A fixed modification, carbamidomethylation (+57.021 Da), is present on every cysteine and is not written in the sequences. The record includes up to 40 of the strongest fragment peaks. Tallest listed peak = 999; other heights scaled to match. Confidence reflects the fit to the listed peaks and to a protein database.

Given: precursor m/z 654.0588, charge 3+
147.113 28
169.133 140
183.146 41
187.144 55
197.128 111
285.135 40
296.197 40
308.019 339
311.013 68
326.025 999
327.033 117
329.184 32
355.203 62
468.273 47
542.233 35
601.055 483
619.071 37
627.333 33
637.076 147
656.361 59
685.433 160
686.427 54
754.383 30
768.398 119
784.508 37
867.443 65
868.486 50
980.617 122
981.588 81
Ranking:
1) FHEAGIIVIPVVPSVALAK - 90%
Modifications: none | Mass error: -0.6 ppm | Intensity explained: 15% | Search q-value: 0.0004 | Source protein: Probable nitronate monooxygenase (fabK, A0A0H2UNJ5) | Neutral mass: 1959.155 Da | Stretches of unproven order: F1-H2, E3-G5, V8-I9, P10-V11, P13-A18
Peak labels: y1 = 147.113, b2 = 285.135, b5 = 542.233, y7 = 685.433, b7 = 768.398, y8 = 784.508, y10 = 980.617

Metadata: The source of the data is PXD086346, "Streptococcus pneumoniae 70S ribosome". The material is from Streptococcus pneumoniae TIGR4. Recorded for this sample: strain: TIGR4; material: purified 70S ribosome; extract: in-gel trypsin digest, three gel slices. Proteins were digested with trypsin. The mass spectrometer used for acquisition was Q Exactive HF.